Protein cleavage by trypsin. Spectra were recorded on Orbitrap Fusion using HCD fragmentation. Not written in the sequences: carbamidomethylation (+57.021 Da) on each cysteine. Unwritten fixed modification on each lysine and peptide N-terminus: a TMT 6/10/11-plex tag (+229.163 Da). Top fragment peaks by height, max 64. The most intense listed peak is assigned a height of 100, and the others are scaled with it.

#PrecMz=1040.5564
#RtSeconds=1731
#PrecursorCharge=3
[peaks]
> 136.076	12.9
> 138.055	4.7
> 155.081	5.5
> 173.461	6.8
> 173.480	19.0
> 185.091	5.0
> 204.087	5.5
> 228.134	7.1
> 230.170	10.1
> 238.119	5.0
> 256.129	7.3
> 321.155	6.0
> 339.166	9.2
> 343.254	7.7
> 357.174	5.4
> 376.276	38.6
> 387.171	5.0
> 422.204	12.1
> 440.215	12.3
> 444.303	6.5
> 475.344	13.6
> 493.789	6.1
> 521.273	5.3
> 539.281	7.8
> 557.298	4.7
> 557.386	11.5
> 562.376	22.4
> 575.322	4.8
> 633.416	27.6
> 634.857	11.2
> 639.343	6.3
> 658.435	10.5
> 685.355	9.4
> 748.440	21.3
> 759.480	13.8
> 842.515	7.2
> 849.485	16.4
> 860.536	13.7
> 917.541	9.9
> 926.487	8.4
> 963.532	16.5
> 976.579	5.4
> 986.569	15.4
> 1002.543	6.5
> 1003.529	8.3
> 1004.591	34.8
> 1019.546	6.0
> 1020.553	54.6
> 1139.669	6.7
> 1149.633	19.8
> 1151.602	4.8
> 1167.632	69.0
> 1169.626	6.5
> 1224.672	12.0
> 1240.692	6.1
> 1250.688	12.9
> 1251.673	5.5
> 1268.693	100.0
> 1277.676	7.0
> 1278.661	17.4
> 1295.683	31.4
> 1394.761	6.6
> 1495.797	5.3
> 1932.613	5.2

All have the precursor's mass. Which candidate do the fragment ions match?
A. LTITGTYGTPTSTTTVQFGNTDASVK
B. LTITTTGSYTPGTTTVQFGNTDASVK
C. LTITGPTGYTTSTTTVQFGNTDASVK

B fits best.

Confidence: almost certain, 99%
What each peak is: imm Y at 136.08, internal PG at 155.08, internal VQ at 228.13, intact tag at 230.17, internal TPG-H2O at 238.12, internal TPG at 256.13, b1 at 343.25, internal TPGT at 357.17, y1 at 376.28, b2 at 444.30, y2 at 475.34, b3 at 557.39, y3 at 562.38, y4 at 633.42, y10-H2O²⁺ at 639.34, b4 at 658.44, y5 at 748.44, b5 at 759.48, b6-H2O at 842.52, y6 at 849.49, b6 at 860.54, b7 at 917.54, y16²⁺ at 926.49, y7 at 963.53, b8-H2O at 986.57, y8-H2O at 1002.54, y8-NH3 at 1003.53, b8 at 1004.59, y8 at 1020.55, b9-H2O at 1149.63, a10 at 1240.69, b10-H2O at 1250.69, b10 at 1268.69, y10-H2O at 1277.68, y10-NH3 at 1278.66, y10 at 1295.68, y11 at 1394.76, y12 at 1495.80